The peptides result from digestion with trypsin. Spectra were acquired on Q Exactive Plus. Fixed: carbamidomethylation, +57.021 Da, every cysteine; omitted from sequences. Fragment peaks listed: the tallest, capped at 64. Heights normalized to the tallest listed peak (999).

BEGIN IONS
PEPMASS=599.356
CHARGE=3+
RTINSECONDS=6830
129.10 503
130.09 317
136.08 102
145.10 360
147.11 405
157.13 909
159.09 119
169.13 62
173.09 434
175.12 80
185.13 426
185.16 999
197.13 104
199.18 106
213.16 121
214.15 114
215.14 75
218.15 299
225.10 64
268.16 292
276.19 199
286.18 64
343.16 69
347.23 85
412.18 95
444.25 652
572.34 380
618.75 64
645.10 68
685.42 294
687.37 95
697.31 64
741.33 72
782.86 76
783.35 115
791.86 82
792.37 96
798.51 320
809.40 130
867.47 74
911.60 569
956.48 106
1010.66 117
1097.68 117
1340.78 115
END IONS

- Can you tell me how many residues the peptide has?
  17 residues in total.

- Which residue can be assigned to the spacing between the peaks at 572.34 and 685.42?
  They sit 113.08 apart, and that matches leucine or isoleucine (L/I) (residue mass 113.08).

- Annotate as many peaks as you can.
  147.11 is y1 +K, 218.15 is y2 +A, 444.25 is y4 +PE, 572.34 is y5 +K, 685.42 is y6 +L, 798.51 is y7 +L, 911.60 is y8 +L, 1010.66 is y9 +V, 1097.68 is y10 +S, 1340.78 is y12 +DQ, 185.13 is b2 +AL, 286.18 is b3 +T, 129.10 is y1-18, 130.09 is y1-17, 268.16 is b3-18, 157.13 is a2, 145.10 is int(TA-28), 173.09 is int(TA), 185.16 is int(VL-28), 197.13 is int(LT-18), 213.16 is int(VL), 215.14 is int(LT)

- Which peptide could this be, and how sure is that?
  ALTAVDQSVLLLKPEAK
How sure: 0.99

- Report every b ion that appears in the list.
  b2 and b3.

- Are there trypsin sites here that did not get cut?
  Zero.

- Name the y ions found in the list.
  y1, y2, y4, y5, y6, y7, y8, y9, y10 and y12.

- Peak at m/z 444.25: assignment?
  The ion y4 gives the peak at m/z 444.25; it corresponds to the last 4 residues (PEAK), charge 1+.